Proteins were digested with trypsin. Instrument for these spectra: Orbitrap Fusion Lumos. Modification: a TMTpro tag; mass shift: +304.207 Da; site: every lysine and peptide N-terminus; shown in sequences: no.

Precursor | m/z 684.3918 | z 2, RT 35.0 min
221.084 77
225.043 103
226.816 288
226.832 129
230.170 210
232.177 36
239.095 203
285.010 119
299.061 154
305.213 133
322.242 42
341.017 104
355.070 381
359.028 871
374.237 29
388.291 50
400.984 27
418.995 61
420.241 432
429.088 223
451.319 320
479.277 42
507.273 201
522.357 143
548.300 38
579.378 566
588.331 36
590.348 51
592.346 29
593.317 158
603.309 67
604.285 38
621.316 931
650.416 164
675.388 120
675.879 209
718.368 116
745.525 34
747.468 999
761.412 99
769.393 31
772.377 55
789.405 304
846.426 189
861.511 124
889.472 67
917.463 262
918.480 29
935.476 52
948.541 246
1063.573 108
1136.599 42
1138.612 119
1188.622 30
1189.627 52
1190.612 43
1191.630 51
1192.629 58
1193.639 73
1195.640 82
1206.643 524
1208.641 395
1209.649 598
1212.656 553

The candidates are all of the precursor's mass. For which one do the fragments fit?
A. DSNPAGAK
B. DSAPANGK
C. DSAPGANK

A, sequence DSNPAGAK.

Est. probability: 0.99
Fragment matches:
305.213 → whole tag
374.237 → y5(2+)
420.241 → b1
451.319 → y1
479.277 → a2
507.273 → b2
522.357 → y2
579.378 → y3
593.317 → a3
603.309 → b3-H2O
604.285 → b3-NH3
621.316 → b3
650.416 → y4
675.388 → prec-H2O(2+)
675.879 → prec-NH3(2+)
718.368 → b4
747.468 → y5
761.412 → a5
772.377 → b5-NH3
789.405 → b5
846.426 → b6
861.511 → y6
889.472 → a7
917.463 → b7
948.541 → y7